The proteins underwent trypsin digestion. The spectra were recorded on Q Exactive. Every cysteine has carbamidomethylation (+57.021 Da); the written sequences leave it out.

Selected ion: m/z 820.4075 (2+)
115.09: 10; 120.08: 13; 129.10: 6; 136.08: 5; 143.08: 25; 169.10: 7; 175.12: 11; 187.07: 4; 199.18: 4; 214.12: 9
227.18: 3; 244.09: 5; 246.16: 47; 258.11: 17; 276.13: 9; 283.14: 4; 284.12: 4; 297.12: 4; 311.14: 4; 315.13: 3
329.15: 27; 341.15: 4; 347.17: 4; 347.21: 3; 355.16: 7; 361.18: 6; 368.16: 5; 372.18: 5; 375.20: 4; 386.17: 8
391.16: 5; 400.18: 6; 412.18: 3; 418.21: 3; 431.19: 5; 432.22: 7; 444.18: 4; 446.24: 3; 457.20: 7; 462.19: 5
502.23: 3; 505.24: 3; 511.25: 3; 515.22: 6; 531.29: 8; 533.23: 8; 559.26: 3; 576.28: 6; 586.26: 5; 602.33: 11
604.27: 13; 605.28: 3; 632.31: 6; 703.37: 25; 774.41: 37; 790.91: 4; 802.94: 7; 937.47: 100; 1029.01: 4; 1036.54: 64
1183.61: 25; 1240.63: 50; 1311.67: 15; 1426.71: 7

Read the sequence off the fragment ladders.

At charge 2+, a precursor m/z of 820.4075 gives a neutral mass of 1638.800 Da.

Start at 19.018 (water plus a proton) and follow the y series from the C-terminus:
y1 175.12: +156.10 = R
y2 246.16: +71.04 = A
y3 361.18: +115.02 = D
y4 432.22: +71.04 = A
y5 531.29: +99.07 = V
y6 602.33: +71.04 = A
y7 703.37: +101.04 = T
y8 774.41: +71.04 = A
y9 937.47: +163.06 = Y
y10 1036.54: +99.07 = V
y11 1183.61: +147.07 = F
y12 1240.63: +57.02 = G
y13 1311.67: +71.04 = A
y14 1426.71: +115.04 = D
Final y -> MH+: 213.10 = a mass that would fit N + V

With a proton (1.007) as the starting point, the b ladder from the N-terminus reads:
b2 143.08: +142.07 = perhaps A + A
b3 214.12: +71.04 = A
b4 329.15: +115.03 = D
b5 400.18: +71.03 = A
b6 457.20: +57.02 = G
b7 604.27: +147.07 = F

These steps get as far as <gap 142.07>ADAGFVYATAVADAR, leaving the gaps open.

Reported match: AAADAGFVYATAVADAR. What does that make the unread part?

The gap of 142.07 is AA, calculated 142.074.
The whole peptide comes to 1638.800 Da, against 1638.800 measured.

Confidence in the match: 0.99
Peak annotations: y9 = 937.47 | y10 = 1036.54 | y12 = 1240.63 | y2 = 246.16 | y8 = 774.41 | b4 = 329.15 | y11 = 1183.61 | y7 = 703.37 | b2 = 143.08 | int(AAD) = 258.11 | y13 = 1311.67 | imm F = 120.08 | b7 = 604.27 | y1 = 175.12 | y6 = 602.33 | a2 = 115.09 | b3 = 214.12 | int(AGF) = 276.13 | y5 = 531.29 | b6 = 457.20 | y4 = 432.22 | y14 = 1426.71 | y3 = 361.18 | b5 = 400.18 | a7 = 576.28 | imm Y = 136.08 | b7-H2O = 586.26 | int(DAGF) = 391.16 | int(DAG) = 244.09 | b4-H2O = 311.14 | int(AGFV) = 375.20 | int(AD) = 187.07 | int(ADAG) = 315.13